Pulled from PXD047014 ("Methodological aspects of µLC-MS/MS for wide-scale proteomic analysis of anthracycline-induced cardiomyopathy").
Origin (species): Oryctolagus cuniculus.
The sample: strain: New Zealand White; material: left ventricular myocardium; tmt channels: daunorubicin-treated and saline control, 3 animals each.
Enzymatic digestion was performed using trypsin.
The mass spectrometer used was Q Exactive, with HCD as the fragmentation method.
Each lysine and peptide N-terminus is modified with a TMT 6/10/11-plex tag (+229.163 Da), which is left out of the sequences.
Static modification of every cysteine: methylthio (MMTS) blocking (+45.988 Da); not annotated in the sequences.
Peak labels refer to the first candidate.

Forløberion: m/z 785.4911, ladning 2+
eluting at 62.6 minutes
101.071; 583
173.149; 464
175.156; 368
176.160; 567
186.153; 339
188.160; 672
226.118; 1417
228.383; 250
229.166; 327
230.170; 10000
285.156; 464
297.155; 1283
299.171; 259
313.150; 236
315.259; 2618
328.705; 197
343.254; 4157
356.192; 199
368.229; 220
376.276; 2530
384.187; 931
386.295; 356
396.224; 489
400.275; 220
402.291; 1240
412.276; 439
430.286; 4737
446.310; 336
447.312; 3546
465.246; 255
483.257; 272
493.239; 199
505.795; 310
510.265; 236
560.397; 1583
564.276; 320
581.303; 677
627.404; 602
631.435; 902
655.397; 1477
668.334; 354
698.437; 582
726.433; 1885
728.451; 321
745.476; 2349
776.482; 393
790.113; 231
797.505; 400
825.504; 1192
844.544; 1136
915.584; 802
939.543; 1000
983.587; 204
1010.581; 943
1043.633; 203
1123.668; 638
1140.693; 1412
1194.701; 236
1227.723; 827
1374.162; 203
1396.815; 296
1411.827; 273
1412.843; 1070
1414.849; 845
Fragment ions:
376.276 y1 +K
447.312 y2 +A
560.397 y3 +I
631.435 y4 +A
745.476 y5 +N
844.544 y6 +V
915.584 y7 +A
1043.633 y8 +Q
1140.693 y9 +P
1227.723 y10 +S
343.254 b1 +L
430.286 b2 +S
655.397 b4 +PQ
726.433 b5 +A
825.504 b6 +V
939.543 b7 +N
1010.581 b8 +A
1123.668 b9 +I
1194.701 b10 +A
728.451 y5-NH3
412.276 b2-H2O
315.259 a1
402.291 a2
627.404 a4
698.437 a5
797.505 a6
776.482 precursor-H2O++
226.118 int PQ
285.156 int AVN
297.155 int PQA
299.171 int QAV
313.150 int SPQ
356.192 int AVNA
384.187 int SPQA
396.224 int PQAV
510.265 int PQAVN
581.303 int PQAVNA
101.071 imm. Q
230.170 intact tag
First choice: LSPQAVNAIAK
Probability correct: 99%
Lower-ranked matches: -
Formula: C65[13C]8H126N16[15N]2O19
Monoisotopic mass: 1568.9656 Da
Mass error: +1.3 ppm
Source protein: EF-hand domain-containing protein (SRI, G1T9I4)
Residues: 360-370